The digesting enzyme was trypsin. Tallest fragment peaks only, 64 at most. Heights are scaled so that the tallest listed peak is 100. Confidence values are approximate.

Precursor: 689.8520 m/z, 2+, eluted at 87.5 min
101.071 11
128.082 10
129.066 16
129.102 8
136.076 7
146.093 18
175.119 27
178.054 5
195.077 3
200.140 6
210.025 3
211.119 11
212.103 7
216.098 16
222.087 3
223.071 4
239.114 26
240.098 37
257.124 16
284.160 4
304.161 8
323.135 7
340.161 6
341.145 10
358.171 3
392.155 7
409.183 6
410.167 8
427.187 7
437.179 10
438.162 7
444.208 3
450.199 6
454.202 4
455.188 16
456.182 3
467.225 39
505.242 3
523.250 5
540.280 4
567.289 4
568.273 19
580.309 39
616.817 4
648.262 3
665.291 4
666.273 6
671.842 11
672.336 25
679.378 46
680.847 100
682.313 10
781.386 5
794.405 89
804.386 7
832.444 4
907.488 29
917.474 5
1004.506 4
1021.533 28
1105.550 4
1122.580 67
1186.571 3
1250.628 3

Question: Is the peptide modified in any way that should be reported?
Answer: The answer is no.

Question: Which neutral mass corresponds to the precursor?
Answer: The calculation (m/z − 1.00728) × 2 returns 1377.689 Da.

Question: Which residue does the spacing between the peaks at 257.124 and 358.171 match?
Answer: For a gap of 101.047, the match is threonine (T), with residue mass 101.048.

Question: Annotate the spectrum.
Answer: y1 = 175.119; y2 = 304.161; y3 = 467.225; y4 = 580.309; y5 = 679.378; y6 = 794.405; y7 = 907.488; y8 = 1021.533; y9 = 1122.580; y10 = 1250.628; b2 = 257.124; b3 = 358.171; y3-NH3 = 450.199; y8-NH3 = 1004.506; y9-NH3 = 1105.550; y10-H2O++ = 616.817; b2-H2O = 239.114; b2-NH3 = 240.098; b3-H2O = 340.161; b3-NH3 = 341.145; b4-H2O = 454.202; b4-NH3 = 455.188; b5-H2O = 567.289; b5-NH3 = 568.273; b6-H2O = 682.313; b7-H2O = 781.386; b10-H2O = 1186.571; a1 = 101.071; precursor-H2O++ = 680.847; int. TN = 216.098; int. TNID = 444.208; imm Y = 136.076

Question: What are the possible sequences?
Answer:
  QQTNIDVIYER | 99%

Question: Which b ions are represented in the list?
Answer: b2 and b3.

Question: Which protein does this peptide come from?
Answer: Alpha-hemolysin (hly, P09616), residues 267 to 277; the same sequence is also encoded elsewhere (other genes: 8).

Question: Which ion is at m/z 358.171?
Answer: It is b3 at m/z 358.171: the first 3 residues (QQT), charge 1+.

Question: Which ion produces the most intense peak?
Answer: The identity of the m/z 680.847 peak is precursor-H2O++: the whole peptide after loss of water.